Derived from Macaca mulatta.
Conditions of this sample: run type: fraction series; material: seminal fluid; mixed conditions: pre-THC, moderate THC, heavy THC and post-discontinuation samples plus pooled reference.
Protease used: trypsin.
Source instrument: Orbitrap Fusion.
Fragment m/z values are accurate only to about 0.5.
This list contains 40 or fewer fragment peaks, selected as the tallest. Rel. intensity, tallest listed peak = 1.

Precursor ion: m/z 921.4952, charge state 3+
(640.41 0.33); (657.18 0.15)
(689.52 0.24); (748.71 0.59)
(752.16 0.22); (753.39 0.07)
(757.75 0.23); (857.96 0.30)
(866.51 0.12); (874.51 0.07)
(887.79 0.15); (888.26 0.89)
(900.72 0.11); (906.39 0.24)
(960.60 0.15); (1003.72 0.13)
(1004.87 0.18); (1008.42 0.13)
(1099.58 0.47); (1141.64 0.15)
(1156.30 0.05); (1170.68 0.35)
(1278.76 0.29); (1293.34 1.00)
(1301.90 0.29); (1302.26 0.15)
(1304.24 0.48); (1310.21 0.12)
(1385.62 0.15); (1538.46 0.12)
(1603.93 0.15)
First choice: (tmtpro)-FNWYVNGAEVHHAQTK(tmtpro)PR
Confidence: 90%
Competing matches: none close
Mods: a TMTpro tag on the N-terminus and a TMTpro tag on K16 | Elemental formula: C114[13C]14H190N32[15N]4O32 | Monoisotopic mass: 2761.4698 Da | Precursor mass error: -2.2 ppm | Matched intensity: 23% | Backbone bonds with an ion: 6 of 17 | Measured neutral mass: 2761.464 Da
Assignments: 689.52 -> y9²⁺, 752.16 -> b3, 906.39 -> b13-H2O²⁺, 1099.58 -> y16²⁺, 1141.64 -> y7, 1156.30 -> y17²⁺, 1278.76 -> y8, 1385.62 -> b9